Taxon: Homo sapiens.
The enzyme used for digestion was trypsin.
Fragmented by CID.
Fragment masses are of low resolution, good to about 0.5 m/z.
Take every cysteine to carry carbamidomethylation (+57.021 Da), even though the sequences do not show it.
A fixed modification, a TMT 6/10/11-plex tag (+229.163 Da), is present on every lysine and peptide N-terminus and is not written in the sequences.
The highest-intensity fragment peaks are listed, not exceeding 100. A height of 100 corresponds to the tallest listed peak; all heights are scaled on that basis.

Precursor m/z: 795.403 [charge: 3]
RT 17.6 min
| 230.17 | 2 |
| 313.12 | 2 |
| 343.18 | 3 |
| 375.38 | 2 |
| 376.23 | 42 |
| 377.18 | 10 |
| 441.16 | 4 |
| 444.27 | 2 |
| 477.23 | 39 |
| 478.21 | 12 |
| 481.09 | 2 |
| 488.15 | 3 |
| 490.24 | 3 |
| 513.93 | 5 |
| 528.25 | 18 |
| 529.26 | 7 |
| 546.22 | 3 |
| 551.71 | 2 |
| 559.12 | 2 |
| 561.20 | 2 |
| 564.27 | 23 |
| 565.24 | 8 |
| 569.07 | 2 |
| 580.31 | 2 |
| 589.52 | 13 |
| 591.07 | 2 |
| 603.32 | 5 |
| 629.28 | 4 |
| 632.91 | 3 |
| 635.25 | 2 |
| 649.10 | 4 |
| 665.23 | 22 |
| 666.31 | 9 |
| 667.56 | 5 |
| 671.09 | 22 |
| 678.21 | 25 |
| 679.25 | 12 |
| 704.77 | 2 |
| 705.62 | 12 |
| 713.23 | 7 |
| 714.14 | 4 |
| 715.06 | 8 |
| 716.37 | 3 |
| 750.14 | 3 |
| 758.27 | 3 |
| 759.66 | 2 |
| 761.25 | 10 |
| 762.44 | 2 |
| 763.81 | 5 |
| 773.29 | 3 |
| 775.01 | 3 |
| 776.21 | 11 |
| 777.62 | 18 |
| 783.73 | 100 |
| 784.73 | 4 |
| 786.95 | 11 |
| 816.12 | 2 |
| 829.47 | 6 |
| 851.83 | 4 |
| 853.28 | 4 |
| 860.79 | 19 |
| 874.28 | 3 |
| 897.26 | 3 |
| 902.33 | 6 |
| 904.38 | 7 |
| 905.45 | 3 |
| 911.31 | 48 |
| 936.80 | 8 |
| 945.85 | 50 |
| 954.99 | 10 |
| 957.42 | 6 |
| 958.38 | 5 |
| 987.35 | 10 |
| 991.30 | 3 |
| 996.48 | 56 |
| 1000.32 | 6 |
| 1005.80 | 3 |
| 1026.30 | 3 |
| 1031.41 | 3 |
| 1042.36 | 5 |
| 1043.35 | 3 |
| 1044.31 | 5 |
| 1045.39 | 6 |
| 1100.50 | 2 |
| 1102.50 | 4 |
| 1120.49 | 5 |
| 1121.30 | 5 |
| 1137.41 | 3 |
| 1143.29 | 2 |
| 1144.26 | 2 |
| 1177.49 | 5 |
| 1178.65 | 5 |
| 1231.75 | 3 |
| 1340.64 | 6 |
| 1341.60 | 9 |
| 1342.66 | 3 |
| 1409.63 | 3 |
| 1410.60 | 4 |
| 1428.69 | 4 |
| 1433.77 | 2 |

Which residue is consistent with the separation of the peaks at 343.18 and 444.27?
A difference of 101.09 is observed; it matches threonine (T), residue mass 101.05.

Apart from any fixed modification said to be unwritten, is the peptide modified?
No, there is none to report.

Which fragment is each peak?
y1 +K: 376.23
y2 +T: 477.23
y3 +S: 564.27
y4 +T: 665.23
y6 +YE: 957.42
y9^2+ +GYS: 632.91
b1 +I: 343.18
b2 +T: 444.27
b4 +SF: 678.21
b6 +PE: 904.38
b8 +SE: 1120.49
b9 +G: 1177.49
b9^2+: 589.52
b10 +Y: 1340.64
b10^2+: 671.09
b13^2+ +SYE: 860.79
b14^2+ +T: 911.31
y3-18: 546.22
b8-18: 1102.50
b11-18: 1409.63
b12-18^2+: 786.95
b15-18^2+: 945.85
y1 isotope: 377.18
y2 isotope: 478.21
y3 isotope: 565.24
y4 isotope: 666.31
b4 isotope: 679.25
b6 isotope: 905.45

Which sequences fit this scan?
1) ITSFPESEGYSYETSTK (99%)

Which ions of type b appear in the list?
b1, b2, b4, b6, b8, b9, b10, b13 and b14.

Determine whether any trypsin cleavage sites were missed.
None were missed.

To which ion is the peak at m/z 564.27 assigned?
Peak m/z 564.27 -> y3: the last 3 residues (STK), charge 1+.